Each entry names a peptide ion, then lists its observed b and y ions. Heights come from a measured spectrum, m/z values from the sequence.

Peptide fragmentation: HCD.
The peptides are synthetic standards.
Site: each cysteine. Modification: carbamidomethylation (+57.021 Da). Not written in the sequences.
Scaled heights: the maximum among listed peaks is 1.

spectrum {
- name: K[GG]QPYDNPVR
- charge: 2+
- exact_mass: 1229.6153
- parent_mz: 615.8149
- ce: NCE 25
860.426, int 1.000 (y7)
371.204, int 0.300 (b2)
485.283, int 0.060 (y4)
746.347, int 0.040 (b5)
600.310, int 0.020 (y5)
988.485, int 0.020 (y8)
175.119, int 0.010 (y1)
430.717, int 0.010 (y7^2)
763.373, int 0.010 (y6)
}

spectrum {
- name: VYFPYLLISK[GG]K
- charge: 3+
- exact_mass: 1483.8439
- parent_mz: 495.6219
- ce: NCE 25
611.863, int 1.000 (y9^2)
589.367, int 0.900 (y4)
476.283, int 0.780 (y3)
538.329, int 0.590 (y8^2)
702.451, int 0.550 (y5)
783.408, int 0.520 (b6)
263.139, int 0.340 (b2)
670.324, int 0.270 (b5)
896.492, int 0.160 (b7)
815.535, int 0.150 (y6)
295.187, int 0.110 (y4^2)
351.729, int 0.100 (y5^2)
389.251, int 0.090 (y2)
410.207, int 0.090 (b3)
978.598, int 0.090 (y7)
1075.651, int 0.090 (y8)
507.260, int 0.080 (b4)
693.395, int 0.050 (y10^2)
147.113, int 0.030 (y1)
489.803, int 0.020 (y7^2)
238.645, int 0.010 (y3^2)
}

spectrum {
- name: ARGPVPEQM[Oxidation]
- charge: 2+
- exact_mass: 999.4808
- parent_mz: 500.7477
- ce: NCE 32
481.288, int 1.000 (b5)
166.053, int 0.380 (y1)
520.207, int 0.320 (y4)
707.383, int 0.280 (b7)
294.112, int 0.140 (y2)
835.442, int 0.130 (b8)
228.146, int 0.060 (b2)
289.674, int 0.040 (b6^2)
578.341, int 0.030 (b6)
285.167, int 0.020 (b3)
354.195, int 0.020 (b7^2)
382.220, int 0.020 (b4)
}

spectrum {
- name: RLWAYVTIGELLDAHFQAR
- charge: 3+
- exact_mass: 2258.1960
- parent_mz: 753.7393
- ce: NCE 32
844.406, int 1.000 (y7)
957.490, int 0.710 (y8)
1189.636, int 0.700 (b10)
729.379, int 0.590 (y6)
890.488, int 0.520 (b7)
658.342, int 0.440 (y5)
789.441, int 0.400 (b6)
1256.638, int 0.370 (y11)
690.372, int 0.320 (b5)
1060.594, int 0.320 (b9)
1302.720, int 0.310 (b11)
521.283, int 0.300 (y4)
445.748, int 0.280 (b7^2)
175.119, int 0.260 (y1)
1070.574, int 0.250 (y9)
329.675, int 0.240 (y5^2)
1003.572, int 0.180 (b8)
365.193, int 0.170 (y6^2)
479.249, int 0.150 (y8^2)
1199.617, int 0.150 (y10)
527.309, int 0.140 (b4)
530.801, int 0.120 (b9^2)
1530.832, int 0.120 (b13)
}

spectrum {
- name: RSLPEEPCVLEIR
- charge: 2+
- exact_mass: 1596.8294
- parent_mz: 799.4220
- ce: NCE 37
288.203, int 1.000 (y2)
886.482, int 0.600 (y7)
175.119, int 0.560 (y1)
1310.641, int 0.560 (b11)
712.362, int 0.540 (b6)
1241.620, int 0.470 (y10)
583.320, int 0.240 (b5)
1068.514, int 0.230 (b9)
1354.703, int 0.210 (y11)
1441.736, int 0.210 (y12)
1015.524, int 0.200 (y8)
969.446, int 0.170 (b8)
621.313, int 0.110 (y10^2)
244.140, int 0.100 (b2)
357.224, int 0.100 (b3)
1181.598, int 0.100 (b10)
1144.567, int 0.090 (y9)
789.429, int 0.070 (y6)
405.211, int 0.060 (b7^2)
}

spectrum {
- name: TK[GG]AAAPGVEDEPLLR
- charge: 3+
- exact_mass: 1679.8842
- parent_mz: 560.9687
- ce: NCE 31
498.340, int 1.000 (y4)
711.378, int 0.990 (b7)
742.409, int 0.800 (y6)
871.452, int 0.710 (y7)
557.304, int 0.680 (b5)
627.382, int 0.340 (y5)
810.447, int 0.320 (b8)
249.674, int 0.210 (y4^2)
562.801, int 0.170 (y10^2)
175.119, int 0.150 (y1)
288.203, int 0.140 (y2)
1027.542, int 0.120 (y9)
486.267, int 0.110 (b4)
401.287, int 0.100 (y3)
356.193, int 0.090 (b7^2)
640.810, int 0.090 (b12^2)
344.193, int 0.070 (b2)
970.520, int 0.060 (y8)
405.727, int 0.050 (b8^2)
415.230, int 0.050 (b3)
327.682, int 0.040 (b6^2)
939.489, int 0.040 (b9)
1054.516, int 0.030 (b10)
}

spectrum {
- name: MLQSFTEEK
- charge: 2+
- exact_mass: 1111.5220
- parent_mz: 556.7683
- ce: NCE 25
868.405, int 1.000 (y7)
740.346, int 0.600 (y6)
245.132, int 0.390 (b2)
981.489, int 0.230 (y8)
434.706, int 0.200 (y7^2)
373.190, int 0.140 (b3)
491.248, int 0.120 (y8^2)
653.314, int 0.120 (y5)
506.246, int 0.090 (y4)
276.155, int 0.070 (y2)
405.198, int 0.050 (y3)
147.113, int 0.040 (y1)
460.222, int 0.020 (b4)
}

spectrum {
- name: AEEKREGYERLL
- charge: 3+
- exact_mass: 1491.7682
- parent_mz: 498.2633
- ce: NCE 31
646.852, int 1.000 (y10^2)
711.373, int 0.490 (y11^2)
582.330, int 0.350 (y9^2)
201.087, int 0.150 (b2)
518.283, int 0.090 (y8^2)
530.330, int 0.060 (y4)
750.414, int 0.060 (y6)
693.393, int 0.050 (y5)
401.287, int 0.040 (y3)
879.457, int 0.040 (y7)
132.102, int 0.030 (y1)
372.188, int 0.020 (b6^2)
245.186, int 0.010 (y2)
307.666, int 0.010 (b5^2)
}

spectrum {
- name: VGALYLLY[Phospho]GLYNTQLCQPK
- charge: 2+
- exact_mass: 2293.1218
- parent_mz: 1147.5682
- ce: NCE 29
1321.657, int 1.000 (y11)
1564.687, int 0.520 (y12)
1151.551, int 0.500 (y9)
1677.771, int 0.430 (y13)
988.488, int 0.410 (y8)
244.166, int 0.330 (y2)
504.282, int 0.320 (b5)
532.255, int 0.300 (y4)
617.366, int 0.280 (b6)
645.339, int 0.270 (y5)
874.445, int 0.260 (y7)
973.479, int 0.230 (b8)
228.134, int 0.130 (b3)
1790.855, int 0.130 (y14)
341.218, int 0.110 (b4)
730.450, int 0.090 (b7)
773.397, int 0.090 (y6)
}

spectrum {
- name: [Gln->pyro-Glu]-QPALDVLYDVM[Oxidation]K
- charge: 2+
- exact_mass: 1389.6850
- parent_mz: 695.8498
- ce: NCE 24
508.244, int 1.000 (y4)
784.391, int 0.680 (y6)
671.307, int 0.570 (y5)
607.309, int 0.500 (b6)
998.486, int 0.420 (y8)
883.456, int 0.360 (b8)
720.393, int 0.250 (b7)
393.213, int 0.240 (b4)
294.148, int 0.100 (y2)
147.113, int 0.070 (y1)
209.092, int 0.040 (b2)
556.289, int 0.040 (y9^2)
591.807, int 0.030 (y10^2)
280.129, int 0.020 (b3)
1111.570, int 0.020 (y9)
1182.608, int 0.020 (y10)
}

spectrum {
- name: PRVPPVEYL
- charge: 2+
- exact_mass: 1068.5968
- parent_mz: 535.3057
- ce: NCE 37
775.446, int 1.000 (b7)
646.404, int 0.340 (b6)
295.165, int 0.230 (y2)
254.161, int 0.200 (b2)
274.171, int 0.190 (b5^2)
132.102, int 0.180 (y1)
353.230, int 0.180 (b3)
225.645, int 0.160 (b4^2)
938.509, int 0.050 (b8)
450.282, int 0.040 (b4)
388.227, int 0.030 (b7^2)
717.382, int 0.030 (y6)
323.705, int 0.020 (b6^2)
547.335, int 0.020 (b5)
}

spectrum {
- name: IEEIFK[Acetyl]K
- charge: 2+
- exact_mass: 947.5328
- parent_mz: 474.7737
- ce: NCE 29
706.413, int 1.000 (y5)
317.218, int 0.990 (y2)
577.371, int 0.940 (y4)
147.113, int 0.390 (y1)
243.134, int 0.180 (b2)
289.189, int 0.060 (y4^2)
464.287, int 0.060 (y3)
}

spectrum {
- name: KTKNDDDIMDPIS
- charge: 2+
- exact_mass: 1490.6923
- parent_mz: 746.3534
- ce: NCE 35
316.187, int 1.000 (y3)
1176.520, int 0.730 (b10)
930.453, int 0.500 (b8)
817.369, int 0.470 (b7)
588.764, int 0.410 (b10^2)
409.188, int 0.260 (b7^2)
1061.493, int 0.240 (b9)
219.134, int 0.210 (y2)
465.730, int 0.180 (b8^2)
230.150, int 0.140 (b2)
702.342, int 0.140 (b6)
431.214, int 0.120 (y4)
587.315, int 0.120 (b5)
637.290, int 0.120 (b11^2)
358.245, int 0.100 (b3)
531.250, int 0.070 (b9^2)
472.288, int 0.040 (b4)
106.050, int 0.020 (y1)
693.832, int 0.020 (b12^2)
1273.573, int 0.020 (b11)
351.674, int 0.010 (b6^2)
}

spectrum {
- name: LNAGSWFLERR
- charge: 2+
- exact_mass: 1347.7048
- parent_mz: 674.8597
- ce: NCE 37
228.134, int 1.000 (b2)
175.119, int 0.970 (y1)
618.318, int 0.510 (y10^2)
331.220, int 0.460 (y2)
561.296, int 0.340 (y9^2)
889.457, int 0.320 (b8)
299.171, int 0.170 (b3)
453.751, int 0.120 (y6^2)
720.415, int 0.110 (y5)
525.778, int 0.100 (y8^2)
1174.600, int 0.100 (b10)
497.267, int 0.090 (y7^2)
1050.548, int 0.090 (y8)
1121.585, int 0.090 (y9)
573.347, int 0.080 (y4)
906.494, int 0.070 (y6)
360.711, int 0.050 (y5^2)
460.263, int 0.050 (y3)
993.526, int 0.040 (y7)
1235.628, int 0.040 (y10)
356.193, int 0.030 (b4)
776.373, int 0.020 (b7)
1018.499, int 0.010 (b9)
}